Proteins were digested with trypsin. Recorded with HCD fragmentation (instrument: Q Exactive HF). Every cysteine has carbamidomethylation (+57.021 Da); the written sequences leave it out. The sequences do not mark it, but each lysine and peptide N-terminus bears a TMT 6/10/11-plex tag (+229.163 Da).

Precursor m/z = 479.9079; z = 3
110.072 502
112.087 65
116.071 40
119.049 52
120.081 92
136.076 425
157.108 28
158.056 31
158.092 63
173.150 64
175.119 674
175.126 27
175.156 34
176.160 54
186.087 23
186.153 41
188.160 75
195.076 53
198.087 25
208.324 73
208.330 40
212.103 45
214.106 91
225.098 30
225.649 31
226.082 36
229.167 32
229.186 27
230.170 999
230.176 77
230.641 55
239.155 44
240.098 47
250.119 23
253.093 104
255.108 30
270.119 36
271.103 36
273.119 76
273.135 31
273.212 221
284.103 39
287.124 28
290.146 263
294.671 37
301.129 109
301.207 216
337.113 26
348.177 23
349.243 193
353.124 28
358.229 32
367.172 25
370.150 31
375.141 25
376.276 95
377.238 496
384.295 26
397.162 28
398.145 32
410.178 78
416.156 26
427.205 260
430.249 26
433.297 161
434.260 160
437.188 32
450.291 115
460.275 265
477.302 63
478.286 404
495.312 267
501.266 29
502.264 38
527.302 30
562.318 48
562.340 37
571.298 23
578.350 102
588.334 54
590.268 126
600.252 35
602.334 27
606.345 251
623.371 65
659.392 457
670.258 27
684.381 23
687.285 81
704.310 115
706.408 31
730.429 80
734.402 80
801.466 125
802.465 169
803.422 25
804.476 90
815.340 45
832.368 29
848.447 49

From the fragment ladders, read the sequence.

The neutral mass of the precursor (m/z 479.9079, 3+) is 1436.702 Da.

y series, reading in from the C-terminus, initial value water plus a proton (19.018):
y1 175.119: +156.101 = R
y2 290.146: +115.027 = D
y3 427.205: +137.059 = H
y4 590.268: +163.063 = Y
y5 704.310: +114.042 = N
y6 832.368: +128.058 = Q
Gap from the last y ion to MH+: 605.34 = a stretch of undetermined residues

Stepping through the b ions from the N-terminus, beginning from a proton (1.007):
b1 377.238: +376.231 = F with the terminal +229.16
b2 478.286: +101.048 = T
b3 606.345: +128.059 = Q
b4 734.402: +128.057 = Q
b5 848.447: +114.045 = N

The peptide FTQQNYHDR is the match, with a theoretical mass of 1436.700 Da.

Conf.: 99%
Explained peaks: 110.072 is imm. H | 112.087 is imm. R-17 | 120.081 is imm. F | 136.076 is imm. Y | 157.108 is y(1)-18 | 158.092 is y(1)-17 | 175.119 is y(1) | 214.106 is y(3)^2 | 225.098 is int(HD-28) | 230.170 is whole tag | 253.093 is int(HD) | 273.119 is y(2)-17 | 273.135 is int(YH-28) | 287.124 is y(4)-17^2 | 290.146 is y(2) | 301.129 is int(YH) | 349.243 is a(1) | 377.238 is b(1) | 410.178 is y(3)-17 | 416.156 is int(YHD) | 427.205 is y(3) | 450.291 is a(2) | 460.275 is b(2)-18 | 478.286 is b(2) | 578.350 is a(3) | 588.334 is b(3)-18 | 590.268 is y(4) | 606.345 is b(3) | 687.285 is y(5)-17 | 704.310 is y(5) | 706.408 is a(4) | 734.402 is b(4) | 815.340 is y(6)-17 | 832.368 is y(6) | 848.447 is b(5)